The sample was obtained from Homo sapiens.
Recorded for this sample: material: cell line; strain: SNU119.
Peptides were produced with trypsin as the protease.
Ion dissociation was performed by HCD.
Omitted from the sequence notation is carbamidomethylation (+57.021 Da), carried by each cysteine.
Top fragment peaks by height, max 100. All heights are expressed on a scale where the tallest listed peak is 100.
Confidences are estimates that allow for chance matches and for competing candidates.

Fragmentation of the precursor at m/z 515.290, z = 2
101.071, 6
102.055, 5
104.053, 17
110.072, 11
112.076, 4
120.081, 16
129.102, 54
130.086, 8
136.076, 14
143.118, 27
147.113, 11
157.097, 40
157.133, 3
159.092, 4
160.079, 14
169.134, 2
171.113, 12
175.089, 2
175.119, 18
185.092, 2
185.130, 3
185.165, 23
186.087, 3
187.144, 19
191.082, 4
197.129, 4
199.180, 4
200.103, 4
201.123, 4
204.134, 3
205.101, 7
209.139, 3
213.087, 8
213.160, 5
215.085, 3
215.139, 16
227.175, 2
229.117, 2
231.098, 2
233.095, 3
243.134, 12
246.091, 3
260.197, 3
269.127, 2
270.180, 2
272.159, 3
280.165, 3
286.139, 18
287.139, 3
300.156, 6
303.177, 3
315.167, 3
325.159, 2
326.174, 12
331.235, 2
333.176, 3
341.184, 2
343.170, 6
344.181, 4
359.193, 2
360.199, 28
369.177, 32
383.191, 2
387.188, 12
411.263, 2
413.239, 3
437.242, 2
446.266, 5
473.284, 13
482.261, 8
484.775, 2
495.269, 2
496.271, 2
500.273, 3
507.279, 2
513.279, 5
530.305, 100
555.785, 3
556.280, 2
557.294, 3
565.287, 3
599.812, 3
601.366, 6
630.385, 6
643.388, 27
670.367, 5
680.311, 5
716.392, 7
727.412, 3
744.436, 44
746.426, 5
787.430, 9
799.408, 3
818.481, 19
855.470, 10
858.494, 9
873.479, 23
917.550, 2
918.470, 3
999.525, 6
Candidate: (+43.01)-LETLGIGQR - 0.99
Mods: carbamylation on the N-terminus
Intensity explained: 61%
Protein's organism: Homo sapiens
Order taken from the database: none
Interpreted peaks: 101.071 -> imm Q; 102.055 -> imm E; 129.102 -> a1; 143.118 -> int LG-28; 157.097 -> b1; 171.113 -> int LG; 175.119 -> y1; 186.087 -> int GQ; 187.144 -> int TL-28; 197.129 -> int TL-18; 213.087 -> int ET-18; 215.139 -> int TL; 231.098 -> int ET; 272.159 -> int TLG; 286.139 -> b2; 303.177 -> y2; 326.174 -> int ETL-18; 343.170 -> y3-17; 344.181 -> int ETL; 359.193 -> a3; 360.199 -> y3; 369.177 -> b3-18; 387.188 -> b3; 437.242 -> y8(2+); 473.284 -> y4; 482.261 -> b4-18; 500.273 -> b4; 513.279 -> y5-17; 530.305 -> y5; 557.294 -> b5; 643.388 -> y6; 744.436 -> y7; 873.479 -> y8